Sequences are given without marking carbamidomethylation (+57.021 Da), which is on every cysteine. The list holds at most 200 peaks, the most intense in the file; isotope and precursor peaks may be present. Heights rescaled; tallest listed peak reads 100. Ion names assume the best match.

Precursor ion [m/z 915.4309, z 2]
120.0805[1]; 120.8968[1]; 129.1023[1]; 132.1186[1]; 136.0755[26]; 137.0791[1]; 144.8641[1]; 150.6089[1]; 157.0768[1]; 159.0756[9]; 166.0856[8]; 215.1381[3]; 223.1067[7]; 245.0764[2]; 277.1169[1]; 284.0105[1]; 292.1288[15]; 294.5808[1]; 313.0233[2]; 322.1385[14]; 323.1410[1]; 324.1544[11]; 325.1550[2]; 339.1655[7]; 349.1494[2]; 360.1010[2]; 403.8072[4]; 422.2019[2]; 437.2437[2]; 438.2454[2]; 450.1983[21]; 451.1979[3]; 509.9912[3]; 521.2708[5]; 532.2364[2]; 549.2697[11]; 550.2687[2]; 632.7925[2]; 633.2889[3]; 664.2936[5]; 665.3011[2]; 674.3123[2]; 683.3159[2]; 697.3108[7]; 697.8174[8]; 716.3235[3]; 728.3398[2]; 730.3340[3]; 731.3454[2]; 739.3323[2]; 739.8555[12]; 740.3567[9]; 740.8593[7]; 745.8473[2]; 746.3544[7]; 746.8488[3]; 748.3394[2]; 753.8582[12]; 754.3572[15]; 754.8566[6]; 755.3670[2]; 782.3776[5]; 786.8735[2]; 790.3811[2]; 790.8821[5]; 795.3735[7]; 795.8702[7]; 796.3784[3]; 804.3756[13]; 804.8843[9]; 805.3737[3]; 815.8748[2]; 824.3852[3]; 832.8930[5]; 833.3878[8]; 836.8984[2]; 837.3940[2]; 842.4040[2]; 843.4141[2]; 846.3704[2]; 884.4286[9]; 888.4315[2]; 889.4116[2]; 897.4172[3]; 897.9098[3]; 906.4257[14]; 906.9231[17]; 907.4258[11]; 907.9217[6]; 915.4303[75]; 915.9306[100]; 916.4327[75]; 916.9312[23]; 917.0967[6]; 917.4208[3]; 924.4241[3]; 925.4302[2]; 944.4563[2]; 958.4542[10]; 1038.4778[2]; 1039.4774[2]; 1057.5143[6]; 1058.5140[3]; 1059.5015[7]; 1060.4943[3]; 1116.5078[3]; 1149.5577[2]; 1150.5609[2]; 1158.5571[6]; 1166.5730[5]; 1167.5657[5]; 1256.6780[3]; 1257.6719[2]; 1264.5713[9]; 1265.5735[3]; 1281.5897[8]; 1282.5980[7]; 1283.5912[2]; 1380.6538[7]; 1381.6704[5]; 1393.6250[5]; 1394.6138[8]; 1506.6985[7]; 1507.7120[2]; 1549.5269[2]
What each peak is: 166.0856 y1 | 223.1067 y2 | 324.1544 y3 | 437.2437 y4 | 924.4241 y8 | 1038.4778 y9 | 1166.5730 y10 | 1281.5897 y11 | 1380.6538 y12 | 159.0756 b2 | 322.1385 b3 | 450.1983 b4 | 549.2697 b5 | 664.2936 b6 | 906.4257 b8 | 1149.5577 b10 | 1264.5713 b11 | 632.7925 b11^2 | 1393.6250 b12 | 697.3108 b12^2 | 1506.6985 b13 | 753.8582 b13^2 | 804.3756 b14^2 | 832.8930 b15^2 | 745.8473 y13-18^2 | 746.3544 y13-17^2 | 532.2364 b5-17 | 888.4315 b8-18 | 889.4116 b8-17 | 795.3735 b14-18^2 | 824.3852 b15-17^2 | 422.2019 a4 | 521.2708 a5 | 915.4303 precursor^2 | 215.1381 int LT | 245.0764 int DE | 292.1288 int YQ | 349.1494 int GYQ | 360.1010 int DDE | 120.0805 imm. F | 136.0755 imm. Y | 137.0791 imm. Y iso1 | 323.1410 b3 iso1 | 325.1550 y3 iso1 | 451.1979 b4 iso1 | 550.2687 b5 iso1 | 665.3011 b6 iso1 | 697.8174 b12^2 iso1 | 754.3572 b13^2 iso1 | 754.8566 b13^2 iso2 | 795.8702 b14-18^2 iso1 | 796.3784 b14-18^2 iso2 | 804.8843 b14^2 iso1 | 833.3878 b15^2 iso1 | 907.4258 b8 iso1 | 915.9306 precursor^2 iso1 | 916.4327 precursor^2 iso2 | 916.9312 precursor^2 iso3 | 925.4302 y8 iso1 | 1039.4774 y9 iso1 | 1150.5609 b10 iso1 | 1265.5735 b11 iso1 | 1282.5980 y11 iso1 | 1283.5912 y11 iso2 | 1507.7120 b13 iso1
Sequence: TGYQVDKNKDDELTGF, probability 99%
Modified residues: none
From protein: Cystatin-A (CSTA, P01040)
Order not fixed by the main ion series: T1-G2, K9-D10

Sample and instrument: Source organism: Homo sapiens. How were the ions fragmented? By HCD.